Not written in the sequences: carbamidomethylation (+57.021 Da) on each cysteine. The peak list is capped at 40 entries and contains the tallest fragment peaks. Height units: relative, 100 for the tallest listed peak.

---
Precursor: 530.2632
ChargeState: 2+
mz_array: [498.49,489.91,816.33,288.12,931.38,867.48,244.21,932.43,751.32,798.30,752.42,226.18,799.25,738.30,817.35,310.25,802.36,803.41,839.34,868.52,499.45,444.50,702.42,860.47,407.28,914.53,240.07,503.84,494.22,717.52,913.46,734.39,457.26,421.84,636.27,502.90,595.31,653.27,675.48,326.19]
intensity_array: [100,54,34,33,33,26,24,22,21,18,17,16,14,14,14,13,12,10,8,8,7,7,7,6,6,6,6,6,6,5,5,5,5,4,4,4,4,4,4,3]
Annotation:
| m/z | ion |
|---|---|
| 244.21 | y2 |
| 407.28 | y3 |
| 802.36 | y6 |
| 931.38 | y7 |
| 653.27 | b5 |
| 816.33 | b6 |
| 226.18 | y2-18 |
| 240.07 | b2-18 |
| 636.27 | b5-17 |
| 798.30 | b6-18 |
| 817.35 | b6 M+1 |
| 932.43 | y7 M+1 |
ID: KEM[Oxidation]FTYPK, probability 99%
Mods: oxidation on M3
Molecular formula: C49H74N10O14S
Calculated mass: 1058.5107 Da
Explained intensity: 32%
Observed mass: 1058.512 Da
Order not fixed by the main ion series: M3-T5, P7-K8

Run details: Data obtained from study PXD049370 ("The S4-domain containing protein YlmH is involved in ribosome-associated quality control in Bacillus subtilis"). Species sampled: Bacillus subtilis subsp. subtilis str. 168. The study looks for new ribosome rescue factors in Bacillus subtilis and identifies YlmH as a ribosome-associated quality control factor. Proteomics of anti-FLAG pull-downs (YlmH-FLAG, other tagged proteins and an untagged control) confirmed that YlmH co-purifies with 50S ribosomal subunit proteins. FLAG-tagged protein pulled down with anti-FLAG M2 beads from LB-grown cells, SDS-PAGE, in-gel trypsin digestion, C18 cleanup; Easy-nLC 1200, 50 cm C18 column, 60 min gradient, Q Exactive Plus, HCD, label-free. Experimental condition: strain: 168; material: cells; medium: LB; extract: anti-FLAG affinity pull-down, in-gel tryptic digest. The enzyme used for digestion was trypsin. Spectrometer: Q Exactive Plus. Expect fragment mass errors of up to 0.5 m/z.